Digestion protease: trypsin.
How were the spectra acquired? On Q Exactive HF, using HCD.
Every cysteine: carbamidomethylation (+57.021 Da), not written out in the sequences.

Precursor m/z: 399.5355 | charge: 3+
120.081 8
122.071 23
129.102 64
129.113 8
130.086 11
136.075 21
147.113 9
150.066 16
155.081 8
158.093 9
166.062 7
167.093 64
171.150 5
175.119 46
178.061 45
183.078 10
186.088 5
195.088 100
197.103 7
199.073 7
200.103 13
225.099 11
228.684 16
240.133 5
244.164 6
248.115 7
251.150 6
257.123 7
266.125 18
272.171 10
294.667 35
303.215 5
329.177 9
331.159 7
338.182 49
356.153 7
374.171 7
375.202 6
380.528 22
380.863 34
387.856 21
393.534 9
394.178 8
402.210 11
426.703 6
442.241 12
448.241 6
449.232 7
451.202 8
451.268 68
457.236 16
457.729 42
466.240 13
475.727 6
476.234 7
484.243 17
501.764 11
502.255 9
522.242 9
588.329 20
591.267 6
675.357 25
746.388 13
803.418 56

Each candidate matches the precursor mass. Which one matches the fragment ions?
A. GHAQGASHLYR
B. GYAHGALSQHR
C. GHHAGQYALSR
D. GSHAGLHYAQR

A.

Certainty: very high, 99%
Annotated peaks: 195.088 b_2, 451.268 y_3, 167.093 a_2, 803.418 y_7, 338.182 y_2, 175.119 y_1, 457.729 y_8-NH3 2+, 294.667 y_4 2+, 675.357 y_5, 380.528 y_10 3+, 136.075 immonium Y, 588.329 y_4, 266.125 b_3, 457.236 y_8-H2O 2+, 200.103 int AQ, 746.388 y_6, 466.240 y_8 2+, 501.764 y_9 2+, 225.099 int SH, 402.210 y_7 2+, 329.177 y_5-H2O 2+, 522.242 b_6, 158.093 y_1-NH3, 393.534 p-H2O 3+, 451.202 b_5, 394.178 b_4, 129.113 immonium R, 248.115 b_3-H2O, 257.123 int AQG, 197.103 int SH-CO, 591.267 b_7-H2O, 251.150 int HL, 186.088 int QG